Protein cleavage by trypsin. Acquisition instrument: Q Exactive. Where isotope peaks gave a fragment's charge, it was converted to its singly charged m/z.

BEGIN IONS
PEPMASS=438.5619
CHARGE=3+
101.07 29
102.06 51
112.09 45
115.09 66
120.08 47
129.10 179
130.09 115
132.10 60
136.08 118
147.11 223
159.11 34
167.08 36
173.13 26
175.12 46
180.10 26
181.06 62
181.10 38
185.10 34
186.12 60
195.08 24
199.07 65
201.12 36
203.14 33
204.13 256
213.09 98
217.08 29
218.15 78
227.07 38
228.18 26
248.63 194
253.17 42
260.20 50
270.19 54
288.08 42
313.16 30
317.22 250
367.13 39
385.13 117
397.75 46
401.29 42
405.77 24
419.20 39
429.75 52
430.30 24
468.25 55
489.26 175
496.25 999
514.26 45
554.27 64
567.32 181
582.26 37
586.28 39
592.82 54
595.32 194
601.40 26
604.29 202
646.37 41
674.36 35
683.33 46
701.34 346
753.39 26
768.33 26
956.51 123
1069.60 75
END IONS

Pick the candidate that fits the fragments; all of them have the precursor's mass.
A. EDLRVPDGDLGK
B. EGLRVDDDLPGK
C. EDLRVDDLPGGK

Choose A, EDLRVPDGDLGK. b and y ions matched in the spectrum: 11 for A, 3 for B and 7 for C.

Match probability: 99%
Ion assignments:
102.06: a1
112.09: imm(R-NH3)
129.10: y1-H2O
130.09: y1-NH3
147.11: y1
159.11: y3++
186.12: y2-H2O
204.13: y2
213.09: int(PD)
217.08: a2
227.07: b2-H2O
248.63: b4-H2O++
270.19: int(LR)
288.08: int(DGD)
317.22: y3
385.13: int(PDGD)
468.25: int(RVPD)
489.26: y5
496.25: b4-H2O
514.26: b4
586.28: y6-H2O
592.82: y11++
595.32: b5-H2O
604.29: y6
683.33: y7-H2O
701.34: y7
956.51: y9
1069.60: y10